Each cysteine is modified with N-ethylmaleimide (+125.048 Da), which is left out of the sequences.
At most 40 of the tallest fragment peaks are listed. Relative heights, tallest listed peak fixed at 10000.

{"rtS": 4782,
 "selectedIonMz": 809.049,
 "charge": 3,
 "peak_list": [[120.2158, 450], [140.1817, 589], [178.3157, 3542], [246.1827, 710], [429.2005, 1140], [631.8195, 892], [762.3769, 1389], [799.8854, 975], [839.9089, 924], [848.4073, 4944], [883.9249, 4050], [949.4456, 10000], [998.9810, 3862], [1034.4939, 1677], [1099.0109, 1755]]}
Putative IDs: {"EVEAVMAGDFNPFNQRPFSNR": 0.90}
Monoisotopic mass: 2424.1281 Da
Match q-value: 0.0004
Measured neutral mass: 2424.125 Da
Residues the ladder does not order: E1-V2, G8-D9, F10-N11, P12-R21
Annotation:
y_10 2+: 631.82
y_12 2+: 762.38
y_14 2+: 848.41
y_15 2+: 883.92
y_16 2+: 949.45
y_17 2+: 998.98
y_18 2+: 1034.49
y_19 2+: 1099.01
b_4: 429.20

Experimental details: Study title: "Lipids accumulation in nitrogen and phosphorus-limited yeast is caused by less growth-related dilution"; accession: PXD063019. The study's record names Yarrowia lipolytica and Rhodotorula toruloides. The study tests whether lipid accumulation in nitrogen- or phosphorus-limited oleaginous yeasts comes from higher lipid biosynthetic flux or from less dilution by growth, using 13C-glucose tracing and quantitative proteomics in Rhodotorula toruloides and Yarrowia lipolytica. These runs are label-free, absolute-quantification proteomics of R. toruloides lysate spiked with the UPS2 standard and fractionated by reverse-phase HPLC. Recorded for this sample: strain: IFO0880; material: cells; method: label-free data-dependent acquisition, Orbitrap Fusion Lumos. Digestion: trypsin. For these spectra the fragmentation method was HCD.